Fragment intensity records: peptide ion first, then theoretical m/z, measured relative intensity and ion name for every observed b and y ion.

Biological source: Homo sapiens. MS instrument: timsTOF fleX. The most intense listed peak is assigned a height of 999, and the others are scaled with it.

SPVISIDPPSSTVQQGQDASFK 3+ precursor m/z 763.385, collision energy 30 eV
pico m/z 284.160, int. 439 b(3)
pico m/z 452.250, int. 516 y(4)
pico m/z 484.277, int. 714 b(5)
pico m/z 504.741, int. 999 y(9)^2
pico m/z 554.275, int. 582 y(10)^2
pico m/z 567.277, int. 911 y(5)
pico m/z 712.388, int. 801 b(7)
pico m/z 752.357, int. 801 y(7)
pico m/z 788.884, int. 121 y(15)^2
pico m/z 809.440, int. 296 b(8)
pico m/z 846.397, int. 604 y(16)^2
pico m/z 880.416, int. 856 y(8)
pico m/z 946.455, int. 395 y(18)^2
pico m/z 1008.474, int. 768 y(9)
pico m/z 1052.531, int. 99 y(20)^2
pico m/z 1080.557, int. 307 b(11)
pico m/z 1107.543, int. 593 y(10)
pico m/z 1280.673, int. 384 b(13)
pico m/z 1295.623, int. 252 y(12)

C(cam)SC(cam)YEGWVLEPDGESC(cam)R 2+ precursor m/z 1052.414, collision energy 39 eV
pico m/z 422.182, int. 749 y(3)
pico m/z 571.164, int. 489 b(4)
pico m/z 608.246, int. 448 y(5)
pico m/z 700.207, int. 562 b(5)
pico m/z 723.273, int. 229 y(6)
pico m/z 820.325, int. 999 y(7)
pico m/z 943.307, int. 635 b(7)
pico m/z 949.368, int. 187 y(8)
pico m/z 1042.376, int. 312 b(8)
pico m/z 1062.452, int. 354 y(9)
pico m/z 1155.460, int. 479 b(9)
pico m/z 1161.521, int. 94 y(10)
pico m/z 1284.502, int. 219 b(10)
pico m/z 1404.621, int. 302 y(12)
pico m/z 1533.664, int. 198 y(13)

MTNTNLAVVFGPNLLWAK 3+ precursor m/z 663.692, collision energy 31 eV
pico m/z 517.313, int. 812 y(4)
pico m/z 675.313, int. 734 b(6)
pico m/z 744.440, int. 999 y(6)
pico m/z 841.493, int. 843 y(7)
pico m/z 845.419, int. 468 b(8)
pico m/z 898.515, int. 578 y(8)
pico m/z 944.487, int. 140 b(9)
pico m/z 1045.583, int. 890 y(9)

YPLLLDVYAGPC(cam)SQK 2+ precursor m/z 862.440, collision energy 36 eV
pico m/z 374.207, int. 394 b(3)
pico m/z 487.292, int. 894 b(4)
pico m/z 600.376, int. 342 b(5)
pico m/z 619.287, int. 683 y(5)
pico m/z 676.308, int. 920 y(6)
pico m/z 715.403, int. 815 b(6)
pico m/z 747.345, int. 131 y(7)
pico m/z 814.471, int. 999 b(7)
pico m/z 910.409, int. 789 y(8)
pico m/z 977.534, int. 565 b(8)
pico m/z 1009.477, int. 828 y(9)
pico m/z 1048.571, int. 605 b(9)
pico m/z 1124.504, int. 447 y(10)
pico m/z 1237.588, int. 315 y(11)
pico m/z 1350.672, int. 618 y(12)

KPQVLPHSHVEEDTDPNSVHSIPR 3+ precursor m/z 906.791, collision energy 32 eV
pico m/z 503.775, int. 528 y(9)^2
pico m/z 562.322, int. 539 b(10)^2
pico m/z 566.366, int. 292 b(5)
pico m/z 609.347, int. 326 y(5)
pico m/z 856.916, int. 999 b(15)^2
pico m/z 909.490, int. 685 y(8)
pico m/z 1006.543, int. 629 y(9)
pico m/z 1222.617, int. 348 y(11)
pico m/z 1224.101, int. 662 b(22)^2

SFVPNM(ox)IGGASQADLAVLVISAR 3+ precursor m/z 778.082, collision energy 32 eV
pico m/z 246.156, int. 944 y(2)
pico m/z 446.272, int. 999 y(4)
pico m/z 545.341, int. 589 y(5)
pico m/z 658.425, int. 890 y(6)
pico m/z 692.307, int. 644 b(6)
pico m/z 757.493, int. 260 y(7)
pico m/z 828.530, int. 712 y(8)
pico m/z 919.434, int. 849 b(9)
pico m/z 941.614, int. 616 y(9)
pico m/z 990.471, int. 876 b(10)
pico m/z 1000.036, int. 849 y(20)^2
pico m/z 1056.641, int. 794 y(10)
pico m/z 1127.678, int. 315 y(11)

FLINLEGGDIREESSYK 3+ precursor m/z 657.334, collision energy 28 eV
pico m/z 261.160, int. 149 b(2)
pico m/z 310.176, int. 248 y(2)
pico m/z 374.244, int. 124 b(3)
pico m/z 484.240, int. 124 y(4)
pico m/z 488.287, int. 146 b(4)
pico m/z 506.259, int. 217 y(8)^2
pico m/z 592.283, int. 236 y(10)^2
pico m/z 601.371, int. 161 b(5)
pico m/z 613.283, int. 93 y(5)
pico m/z 620.794, int. 335 y(11)^2
pico m/z 685.315, int. 853 y(12)^2
pico m/z 730.413, int. 130 b(6)
pico m/z 741.857, int. 413 y(13)^2
pico m/z 798.879, int. 894 y(14)^2
pico m/z 855.421, int. 999 y(15)^2
pico m/z 898.427, int. 124 y(7)
pico m/z 911.963, int. 419 y(16)^2
pico m/z 912.444, int. 199 b(16)^2
pico m/z 959.483, int. 310 b(9)
pico m/z 1011.511, int. 174 y(8)
pico m/z 1240.580, int. 81 y(11)

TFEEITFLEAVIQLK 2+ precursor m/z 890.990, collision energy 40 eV
pico m/z 249.123, int. 999 b(2)
pico m/z 507.209, int. 918 b(4)
pico m/z 620.293, int. 591 b(5)
pico m/z 721.340, int. 856 b(6)
pico m/z 800.488, int. 510 y(7)
pico m/z 913.572, int. 938 y(8)
pico m/z 1060.640, int. 428 y(9)
pico m/z 1161.688, int. 754 y(10)

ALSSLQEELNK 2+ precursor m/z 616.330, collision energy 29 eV
pico m/z 503.282, int. 999 y(4)
pico m/z 632.325, int. 971 y(5)
pico m/z 760.384, int. 347 y(6)
pico m/z 858.420, int. 569 b(8)
pico m/z 873.468, int. 569 y(7)
pico m/z 960.500, int. 819 y(8)
pico m/z 971.504, int. 763 b(9)
pico m/z 1047.532, int. 833 y(9)
pico m/z 1085.547, int. 652 b(10)